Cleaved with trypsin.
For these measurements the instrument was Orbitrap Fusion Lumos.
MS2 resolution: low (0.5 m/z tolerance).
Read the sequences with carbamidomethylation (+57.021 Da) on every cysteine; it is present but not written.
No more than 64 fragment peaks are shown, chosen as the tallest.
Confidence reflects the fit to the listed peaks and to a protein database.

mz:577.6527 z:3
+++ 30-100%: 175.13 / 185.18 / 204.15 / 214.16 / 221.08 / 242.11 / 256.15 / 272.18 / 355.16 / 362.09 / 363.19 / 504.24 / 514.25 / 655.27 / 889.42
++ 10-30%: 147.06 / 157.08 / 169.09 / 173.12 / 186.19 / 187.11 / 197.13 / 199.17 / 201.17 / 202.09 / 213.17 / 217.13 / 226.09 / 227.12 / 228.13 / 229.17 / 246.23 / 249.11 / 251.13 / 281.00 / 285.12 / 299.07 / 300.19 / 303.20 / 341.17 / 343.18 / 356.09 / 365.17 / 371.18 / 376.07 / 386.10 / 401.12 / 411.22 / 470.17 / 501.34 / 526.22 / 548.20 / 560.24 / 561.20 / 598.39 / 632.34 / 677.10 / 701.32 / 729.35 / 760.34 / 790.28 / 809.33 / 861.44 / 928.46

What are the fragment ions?
* 147.06 = y1 +K
* 204.15 = y2 +G
* 303.20 = y3 +V
* 504.24 = y5 +SN
* 632.34 = y6 +K
* 729.35 = y7 +P
* 365.17 = y7++
* 363.19 = y10+++ +DEL
* 809.33 = y14++
* 213.17 = b2 +LV
* 760.34 = b6
* 889.42 = b7 +E
* 185.18 = a2

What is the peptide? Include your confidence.
LVEFRDELPKSNVGK
ID confidence: 99%
Other candidates: none